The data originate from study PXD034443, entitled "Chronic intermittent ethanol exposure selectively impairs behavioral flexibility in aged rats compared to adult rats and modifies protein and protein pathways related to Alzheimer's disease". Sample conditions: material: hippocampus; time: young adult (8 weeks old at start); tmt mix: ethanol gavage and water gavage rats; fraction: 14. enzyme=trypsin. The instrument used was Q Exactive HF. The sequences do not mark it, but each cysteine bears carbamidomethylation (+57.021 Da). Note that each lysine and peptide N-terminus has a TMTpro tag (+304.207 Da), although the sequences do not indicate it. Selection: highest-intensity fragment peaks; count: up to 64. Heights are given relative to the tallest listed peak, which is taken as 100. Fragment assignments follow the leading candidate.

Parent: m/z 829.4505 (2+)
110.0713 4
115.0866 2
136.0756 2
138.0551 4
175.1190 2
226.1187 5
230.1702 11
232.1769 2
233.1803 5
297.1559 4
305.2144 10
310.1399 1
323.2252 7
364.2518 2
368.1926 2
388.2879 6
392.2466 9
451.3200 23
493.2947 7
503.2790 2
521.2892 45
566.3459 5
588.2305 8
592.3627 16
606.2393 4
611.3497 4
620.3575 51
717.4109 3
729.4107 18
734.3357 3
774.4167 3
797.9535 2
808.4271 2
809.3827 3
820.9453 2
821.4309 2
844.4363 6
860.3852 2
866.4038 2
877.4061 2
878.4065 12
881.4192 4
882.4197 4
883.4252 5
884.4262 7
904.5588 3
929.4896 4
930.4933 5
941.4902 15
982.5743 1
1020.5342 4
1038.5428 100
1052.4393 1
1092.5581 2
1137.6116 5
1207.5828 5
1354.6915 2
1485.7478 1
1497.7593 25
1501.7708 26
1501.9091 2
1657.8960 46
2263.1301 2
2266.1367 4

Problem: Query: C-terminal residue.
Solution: K = lysine.

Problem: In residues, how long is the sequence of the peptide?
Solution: The peptide has 9 residues.

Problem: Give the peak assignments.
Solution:
mz,ion
451.3200,y1 +K
566.3459,y2 +D
729.4107,y3 +Y
844.4363,y4 +D
941.4902,y5 +P
1038.5428,y6 +P
1137.6116,y7 +V
392.2466,b1 +S
521.2892,b2 +E
620.3575,b3 +V
717.4109,b4 +P
929.4896,b6 +PD
1092.5581,b7 +Y
1207.5828,b8 +D
1020.5342,y6-H2O
503.2790,b2-H2O
364.2518,a1
493.2947,a2
592.3627,a3
1657.8960,precursor
310.1399,PPD internal
588.2305,PPDYD internal
136.0756,immonium Y
305.2144,whole tag

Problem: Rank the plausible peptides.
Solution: SEVPPDYDK
Confidence: almost certain, 99%
Could also be: none close

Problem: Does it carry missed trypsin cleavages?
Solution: No site was missed.

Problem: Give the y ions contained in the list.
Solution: y1, y2, y3, y4, y5, y6 and y7.